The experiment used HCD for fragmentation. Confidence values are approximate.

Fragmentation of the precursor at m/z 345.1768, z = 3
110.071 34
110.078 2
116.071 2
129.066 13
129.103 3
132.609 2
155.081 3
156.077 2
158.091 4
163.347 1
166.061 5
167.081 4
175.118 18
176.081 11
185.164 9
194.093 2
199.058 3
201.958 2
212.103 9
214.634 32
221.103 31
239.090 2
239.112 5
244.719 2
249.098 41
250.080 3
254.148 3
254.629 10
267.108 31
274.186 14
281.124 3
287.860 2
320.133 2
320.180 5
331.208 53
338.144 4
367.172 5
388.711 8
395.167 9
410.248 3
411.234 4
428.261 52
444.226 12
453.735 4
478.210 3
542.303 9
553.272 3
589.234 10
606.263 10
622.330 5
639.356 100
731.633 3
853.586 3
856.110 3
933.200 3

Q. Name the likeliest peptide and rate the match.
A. GAEHPNPGVR, 99%

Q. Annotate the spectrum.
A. 175.118 y1 +R, 274.186 y2 +V, 331.208 y3 +G, 428.261 y4 +P, 214.634 y4 2+, 542.303 y5 +N, 639.356 y6 +P, 320.180 y6 2+, 388.711 y7 2+ +H, 129.066 b2 +GA, 395.167 b4 +EH, 606.263 b6 +PN, 158.091 y1-NH3, 410.248 y4-H2O, 411.234 y4-NH3, 622.330 y6-NH3, 444.226 y8-H2O 2+, 589.234 b6-NH3, 367.172 a4, 155.081 internal PG, 212.103 internal PN, 239.112 internal EH-CO, 249.098 internal EH-H2O, 254.148 internal PGV, 267.108 internal EH, 320.133 internal AEH-H2O, 338.144 internal AEH, 110.071 Imm-H

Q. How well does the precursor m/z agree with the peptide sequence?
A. m/z (calc) = 345.1773; error = -1.5 ppm.

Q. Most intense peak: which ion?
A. m/z 639.356 represents y6, namely the last 6 residues (PNPGVR), charge 1+.

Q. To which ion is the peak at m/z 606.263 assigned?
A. You are looking at b6 at m/z 606.263, which corresponds to the first 6 residues (GAEHPN), charge 1+.